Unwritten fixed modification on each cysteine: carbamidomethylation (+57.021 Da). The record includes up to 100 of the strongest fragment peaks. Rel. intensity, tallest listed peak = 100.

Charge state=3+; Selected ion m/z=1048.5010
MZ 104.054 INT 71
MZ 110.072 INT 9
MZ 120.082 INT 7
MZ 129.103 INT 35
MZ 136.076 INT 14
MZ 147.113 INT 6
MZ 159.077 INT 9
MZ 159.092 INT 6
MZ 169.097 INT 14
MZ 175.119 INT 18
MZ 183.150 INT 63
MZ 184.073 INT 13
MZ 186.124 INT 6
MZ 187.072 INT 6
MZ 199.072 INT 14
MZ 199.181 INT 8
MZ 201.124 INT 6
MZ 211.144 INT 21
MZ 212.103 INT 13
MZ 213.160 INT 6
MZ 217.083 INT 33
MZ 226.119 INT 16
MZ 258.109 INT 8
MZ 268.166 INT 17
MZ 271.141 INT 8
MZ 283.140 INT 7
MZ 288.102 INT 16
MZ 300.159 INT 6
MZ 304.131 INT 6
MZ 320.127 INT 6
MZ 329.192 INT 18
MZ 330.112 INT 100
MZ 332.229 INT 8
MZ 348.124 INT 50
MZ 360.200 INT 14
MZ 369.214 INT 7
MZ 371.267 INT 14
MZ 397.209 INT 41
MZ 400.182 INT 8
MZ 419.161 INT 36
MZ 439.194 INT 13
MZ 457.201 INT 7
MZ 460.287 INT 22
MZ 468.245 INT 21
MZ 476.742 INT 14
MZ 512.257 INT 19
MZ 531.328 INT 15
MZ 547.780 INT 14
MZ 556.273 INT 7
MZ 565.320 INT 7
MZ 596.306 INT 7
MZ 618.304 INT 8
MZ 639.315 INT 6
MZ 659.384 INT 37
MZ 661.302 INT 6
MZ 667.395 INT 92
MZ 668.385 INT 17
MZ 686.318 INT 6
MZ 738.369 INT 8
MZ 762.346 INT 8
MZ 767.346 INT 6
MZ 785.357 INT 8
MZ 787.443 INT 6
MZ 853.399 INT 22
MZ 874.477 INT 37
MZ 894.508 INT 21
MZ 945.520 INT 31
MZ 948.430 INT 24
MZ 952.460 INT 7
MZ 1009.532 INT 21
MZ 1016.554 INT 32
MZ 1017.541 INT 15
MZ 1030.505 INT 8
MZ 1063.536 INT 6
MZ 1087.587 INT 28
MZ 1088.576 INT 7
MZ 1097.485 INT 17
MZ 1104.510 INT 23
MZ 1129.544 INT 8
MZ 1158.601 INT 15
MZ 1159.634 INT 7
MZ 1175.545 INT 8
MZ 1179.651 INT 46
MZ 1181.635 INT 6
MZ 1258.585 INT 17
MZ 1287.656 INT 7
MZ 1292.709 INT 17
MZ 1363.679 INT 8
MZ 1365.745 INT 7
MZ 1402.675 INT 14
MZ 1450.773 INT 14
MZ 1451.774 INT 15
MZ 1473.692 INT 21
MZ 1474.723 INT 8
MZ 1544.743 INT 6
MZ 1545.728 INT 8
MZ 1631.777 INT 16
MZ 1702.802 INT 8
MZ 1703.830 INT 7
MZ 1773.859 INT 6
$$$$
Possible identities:
  DTMAPIGEAGAAADVAASAADEAAAASQGAAGAGKK | very high
Monoisotopic mass: 3142.4837 Da
Source protein: Eukaryotic translation initiation factor 3 subunit G (eif3g, Q6MFP4)
Residues the ladder does not order: D1-T2, P5-G7, E8-A9, G10-V15, G29-A30, G32-A33, G34-K35
Peak identities:
m/z 104.054: immonium M
m/z 129.103: y1-18
m/z 147.113: y1
m/z 199.072: b2-18
m/z 217.083: b2
m/z 258.109: internal GEA
m/z 268.166: internal PIG
m/z 271.141: internal AGAA
m/z 304.131: internal TMA
m/z 320.127: a3
m/z 330.112: b3-18
m/z 332.229: y3
m/z 348.124: b3
m/z 397.209: internal PIGE
m/z 419.161: b4
m/z 460.287: y5
m/z 468.245: internal PIGEA
m/z 531.328: y6
m/z 659.384: y8
m/z 686.318: b7
m/z 787.443: y9
m/z 874.477: y10
m/z 945.520: y11
m/z 1016.554: y12
m/z 1087.587: y13
m/z 1129.544: y27(2+)
m/z 1158.601: y14
m/z 1287.656: y15
m/z 1402.675: y16
m/z 1544.743: y18
m/z 1631.777: y19
m/z 1702.802: y20
m/z 1773.859: y21

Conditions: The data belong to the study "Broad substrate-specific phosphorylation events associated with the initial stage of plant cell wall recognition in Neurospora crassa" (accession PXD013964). Species of origin: Neurospora crassa. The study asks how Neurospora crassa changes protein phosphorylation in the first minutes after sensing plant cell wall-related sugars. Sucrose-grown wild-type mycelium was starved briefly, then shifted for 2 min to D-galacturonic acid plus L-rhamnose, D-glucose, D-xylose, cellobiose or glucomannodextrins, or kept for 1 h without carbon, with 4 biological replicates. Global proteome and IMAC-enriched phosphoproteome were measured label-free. Sample conditions: strain: FGSC 2489; genotype: wild type; medium: Vogel's salts, pre-grown on 2% sucrose; treatment: D-xylose; dose: 2 mM; time: 2 minute. The peptides come from proteins digested with trypsin. Instrument | Q Exactive.